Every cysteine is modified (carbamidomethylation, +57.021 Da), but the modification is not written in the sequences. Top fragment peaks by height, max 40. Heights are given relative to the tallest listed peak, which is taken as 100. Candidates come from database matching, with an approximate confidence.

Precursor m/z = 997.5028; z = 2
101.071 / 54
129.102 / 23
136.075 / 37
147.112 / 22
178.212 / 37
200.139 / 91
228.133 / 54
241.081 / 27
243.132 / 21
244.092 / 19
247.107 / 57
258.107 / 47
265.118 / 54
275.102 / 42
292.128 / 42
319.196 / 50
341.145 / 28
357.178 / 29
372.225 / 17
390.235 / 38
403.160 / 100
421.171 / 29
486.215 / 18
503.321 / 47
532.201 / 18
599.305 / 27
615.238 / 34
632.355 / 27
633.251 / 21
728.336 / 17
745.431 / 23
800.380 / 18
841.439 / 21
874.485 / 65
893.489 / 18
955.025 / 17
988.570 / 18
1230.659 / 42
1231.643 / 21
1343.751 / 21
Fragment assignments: y1 = 147.11, y3 = 319.20, y4 = 390.24, y5 = 503.32, y6 = 632.36, y7 = 745.43, y8 = 874.49, y11 = 1230.66, y12 = 1343.75, b3 = 421.17, y1-H2O = 129.10, y2-H2O = 200.14, y4-H2O = 372.23, b2-H2O = 275.10, b3-H2O = 403.16, b4-H2O = 532.20, b5-H2O = 633.25, a2 = 265.12, internal-IE = 243.13, internal-DQ = 244.09, internal-QE = 258.11, internal-YQ = 292.13, internal-IDQ = 357.18, internal-DQIE = 486.22, immonium Q = 101.07, immonium Y = 136.08
Top hit: EYQETIDQIELELATAK (prob. 0.99)
Formula: C87H140N20O33
Monoisotopic mass: 1992.9892 Da
Precursor mass error: +0.9 ppm
Matched intensity: 72%
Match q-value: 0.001
Precursor neutral mass: 1992.991 Da
Stretches of unproven order: E1-Q3, E4-T5, D7-I9, T15-A16

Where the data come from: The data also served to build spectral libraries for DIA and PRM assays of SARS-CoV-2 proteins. The sample was digested using trypsin. MS used: Orbitrap Fusion Lumos.